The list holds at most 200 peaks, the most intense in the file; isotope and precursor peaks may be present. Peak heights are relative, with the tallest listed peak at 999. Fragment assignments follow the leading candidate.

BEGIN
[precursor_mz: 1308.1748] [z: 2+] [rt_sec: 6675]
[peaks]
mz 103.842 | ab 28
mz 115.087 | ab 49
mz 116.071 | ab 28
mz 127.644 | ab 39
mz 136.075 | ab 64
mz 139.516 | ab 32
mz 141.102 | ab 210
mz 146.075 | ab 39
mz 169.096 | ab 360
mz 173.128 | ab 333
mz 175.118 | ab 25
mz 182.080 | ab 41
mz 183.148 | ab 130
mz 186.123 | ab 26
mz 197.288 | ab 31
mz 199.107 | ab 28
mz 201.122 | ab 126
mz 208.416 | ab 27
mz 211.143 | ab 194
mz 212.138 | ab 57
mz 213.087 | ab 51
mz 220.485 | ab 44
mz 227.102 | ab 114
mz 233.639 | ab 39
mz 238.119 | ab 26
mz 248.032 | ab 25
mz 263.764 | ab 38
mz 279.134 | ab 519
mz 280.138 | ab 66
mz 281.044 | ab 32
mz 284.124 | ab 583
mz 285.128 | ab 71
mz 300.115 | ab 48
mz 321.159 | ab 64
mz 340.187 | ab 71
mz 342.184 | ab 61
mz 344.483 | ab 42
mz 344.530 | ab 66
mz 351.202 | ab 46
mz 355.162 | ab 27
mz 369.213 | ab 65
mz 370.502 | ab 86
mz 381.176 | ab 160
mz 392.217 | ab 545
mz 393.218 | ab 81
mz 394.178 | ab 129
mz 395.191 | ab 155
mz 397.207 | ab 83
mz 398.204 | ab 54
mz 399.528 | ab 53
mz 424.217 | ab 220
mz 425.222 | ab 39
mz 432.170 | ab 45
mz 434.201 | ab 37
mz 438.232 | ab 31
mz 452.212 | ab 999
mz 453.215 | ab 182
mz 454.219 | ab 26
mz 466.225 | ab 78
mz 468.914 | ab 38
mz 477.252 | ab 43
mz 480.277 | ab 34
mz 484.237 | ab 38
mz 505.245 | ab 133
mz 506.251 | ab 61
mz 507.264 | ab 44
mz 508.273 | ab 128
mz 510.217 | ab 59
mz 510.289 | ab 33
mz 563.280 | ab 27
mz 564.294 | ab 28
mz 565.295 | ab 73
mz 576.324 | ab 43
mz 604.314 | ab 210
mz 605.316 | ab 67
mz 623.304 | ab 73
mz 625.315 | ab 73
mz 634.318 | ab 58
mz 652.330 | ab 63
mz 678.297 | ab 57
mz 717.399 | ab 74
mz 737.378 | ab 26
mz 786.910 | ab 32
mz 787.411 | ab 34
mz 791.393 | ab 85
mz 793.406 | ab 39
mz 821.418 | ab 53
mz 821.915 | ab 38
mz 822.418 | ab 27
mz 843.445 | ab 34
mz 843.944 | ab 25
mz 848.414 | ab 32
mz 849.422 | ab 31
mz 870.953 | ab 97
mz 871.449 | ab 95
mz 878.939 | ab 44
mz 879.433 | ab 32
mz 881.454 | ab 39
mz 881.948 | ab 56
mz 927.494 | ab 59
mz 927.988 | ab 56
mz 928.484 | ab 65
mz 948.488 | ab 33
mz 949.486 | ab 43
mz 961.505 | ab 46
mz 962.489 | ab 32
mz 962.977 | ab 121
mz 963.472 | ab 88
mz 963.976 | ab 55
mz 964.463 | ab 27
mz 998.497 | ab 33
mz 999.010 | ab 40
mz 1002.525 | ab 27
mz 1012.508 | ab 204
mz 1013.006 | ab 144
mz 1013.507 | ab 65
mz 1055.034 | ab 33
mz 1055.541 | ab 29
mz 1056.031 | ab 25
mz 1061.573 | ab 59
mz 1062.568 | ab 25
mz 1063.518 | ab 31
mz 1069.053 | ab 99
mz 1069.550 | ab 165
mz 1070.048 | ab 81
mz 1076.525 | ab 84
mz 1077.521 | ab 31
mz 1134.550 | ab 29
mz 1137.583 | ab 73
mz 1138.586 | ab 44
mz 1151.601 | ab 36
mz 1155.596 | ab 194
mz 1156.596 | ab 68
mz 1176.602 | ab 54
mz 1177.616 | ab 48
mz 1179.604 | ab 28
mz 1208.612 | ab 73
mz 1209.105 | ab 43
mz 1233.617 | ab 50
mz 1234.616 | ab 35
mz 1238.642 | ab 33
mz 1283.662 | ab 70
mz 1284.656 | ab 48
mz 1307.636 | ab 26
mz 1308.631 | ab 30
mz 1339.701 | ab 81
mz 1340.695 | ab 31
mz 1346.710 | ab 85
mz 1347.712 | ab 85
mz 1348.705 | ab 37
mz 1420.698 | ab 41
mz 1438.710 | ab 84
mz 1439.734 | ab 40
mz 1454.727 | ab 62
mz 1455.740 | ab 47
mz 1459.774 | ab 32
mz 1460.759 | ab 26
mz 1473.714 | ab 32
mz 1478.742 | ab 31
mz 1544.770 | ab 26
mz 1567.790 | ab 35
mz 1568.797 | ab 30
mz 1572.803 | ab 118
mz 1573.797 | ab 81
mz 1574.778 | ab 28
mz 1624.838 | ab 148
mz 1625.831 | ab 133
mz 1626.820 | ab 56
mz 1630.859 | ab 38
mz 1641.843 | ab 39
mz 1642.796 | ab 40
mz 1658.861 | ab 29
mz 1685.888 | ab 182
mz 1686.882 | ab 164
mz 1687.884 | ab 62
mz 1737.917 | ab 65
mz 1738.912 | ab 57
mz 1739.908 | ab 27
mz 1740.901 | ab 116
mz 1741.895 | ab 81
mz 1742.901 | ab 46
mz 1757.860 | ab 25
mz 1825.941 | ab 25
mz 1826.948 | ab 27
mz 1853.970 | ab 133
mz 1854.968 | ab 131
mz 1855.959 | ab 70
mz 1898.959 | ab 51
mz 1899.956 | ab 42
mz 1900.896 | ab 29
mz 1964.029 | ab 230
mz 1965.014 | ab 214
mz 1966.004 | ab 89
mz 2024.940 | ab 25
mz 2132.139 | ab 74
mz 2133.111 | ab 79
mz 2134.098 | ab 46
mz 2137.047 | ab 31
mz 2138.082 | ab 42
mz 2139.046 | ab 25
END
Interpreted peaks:
182.080,y1 +Y
279.134,y2 +P
392.217,y3 +L
1238.642,y10
1339.701,y11 +T
1454.727,y12 +D
1567.790,y13 +L
1624.838,y14 +G
1737.917,y15 +L
1964.029,y17 +PE
2132.139,y19 +PA
201.122,b2 +SI
369.213,b4 +PA
484.237,b5 +D
652.330,b7 +PA
351.202,b4-H2O
466.225,b5-H2O
563.280,b6-H2O
634.318,b7-H2O
1208.612,b23-H2O(2+)
173.128,a2
284.124,internal-PAD
340.187,internal-PEL
342.184,internal-PIM
355.162,internal-ADPA
381.176,internal-PADP
394.178,internal-MYV
395.191,internal-PAPE
397.207,internal-IPAD
452.212,internal-PADPA
505.245,internal-PIMY
507.264,internal-IMYV
508.273,internal-PAPEL
510.289,internal-PELGL
565.295,internal-PAPELG
604.314,internal-PIMYV
625.315,internal-PELGLD
717.399,internal-PIMYVL
136.075,imm. Y
280.138,y2 13C
285.128,internal-PAD 13C
393.218,y3 13C
453.215,internal-PADPA 13C
454.219,internal-PADPA 13C2
506.251,internal-PIMY 13C
605.316,internal-PIMYV 13C
1209.105,b23-H2O(2+) 13C
1340.695,y11 13C
1455.740,y12 13C
1568.797,y13 13C
1625.831,y14 13C
1738.912,y15 13C
1739.908,y15 13C2
Putative peptide: SIPADPAPELGLDTSRPIMYVLPY (confidence 0.99)
Chemical formula: C120H187N27O36S
Matched intensity: 43%
Bonds covered: 13 of 23
Protein match: Glycerol-3-phosphate acyltransferase (plsB, P58130)

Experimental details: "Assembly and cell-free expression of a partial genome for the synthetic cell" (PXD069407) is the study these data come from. Sample conditions: material: cell-free expression reaction (PURE system); time: 16 h at 37 °C; extract: tryptic digest. Protein digestion was performed with trypsin. The measurements were made on Q Exactive.